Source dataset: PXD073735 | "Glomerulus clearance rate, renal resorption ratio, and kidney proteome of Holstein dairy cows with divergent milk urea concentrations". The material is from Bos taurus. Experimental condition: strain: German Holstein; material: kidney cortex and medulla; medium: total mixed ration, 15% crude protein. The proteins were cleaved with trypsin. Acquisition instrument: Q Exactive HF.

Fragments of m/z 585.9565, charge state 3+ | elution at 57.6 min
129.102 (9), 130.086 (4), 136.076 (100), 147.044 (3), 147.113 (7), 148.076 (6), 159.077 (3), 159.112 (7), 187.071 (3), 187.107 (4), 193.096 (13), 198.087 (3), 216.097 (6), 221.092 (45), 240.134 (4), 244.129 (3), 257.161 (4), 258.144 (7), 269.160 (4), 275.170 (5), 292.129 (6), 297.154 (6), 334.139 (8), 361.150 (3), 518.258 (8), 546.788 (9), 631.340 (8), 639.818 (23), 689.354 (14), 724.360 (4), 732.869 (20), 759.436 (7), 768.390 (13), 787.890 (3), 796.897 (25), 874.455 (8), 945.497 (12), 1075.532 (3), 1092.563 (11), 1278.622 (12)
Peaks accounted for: 129.102 (y1-H2O) | 130.086 (y1-NH3) | 136.076 (imm Y) | 147.113 (y1) | 159.077 (int(AS)) | 159.112 (int(SV-CO)) | 187.071 (int(GE)) | 187.107 (int(SV)) | 193.096 (a2) | 198.087 (int(GAS-H2O)) | 216.097 (int(GAS)) | 221.092 (b2) | 244.129 (int(DK)) | 257.161 (y2-H2O) | 258.144 (y2-NH3) | 275.170 (y2) | 292.129 (b3) | 334.139 (int(GEF)) | 361.150 (b4-H2O) | 518.258 (y4) | 546.788 (y9 2+) | 631.340 (y5) | 639.818 (y11 2+) | 689.354 (y12 2+) | 724.360 (y13-NH3 2+) | 732.869 (y13 2+) | 759.436 (y6) | 768.390 (y14 2+) | 787.890 (y15-H2O 2+) | 796.897 (y15 2+) | 874.455 (y7) | 945.497 (y8) | 1075.532 (y9-NH3) | 1092.563 (y9) | 1278.622 (y11)
Putative peptide: YGASVGEFADKLNEQK
Probability correct: 0.99
Elemental formula: C77H118N20O27
Calculated mass: 1754.8475 Da
Precursor mass error: +0.1 ppm
Intensity explained: 95%
Cleavages seen: 13 of 15
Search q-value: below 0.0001
Source protein: ATP synthase peripheral stalk subunit b, mitochondrial (ATP5PB, P13619)
Position in protein: 116-131
Protein's organism: Bos taurus
Precursor neutral mass: 1754.848 Da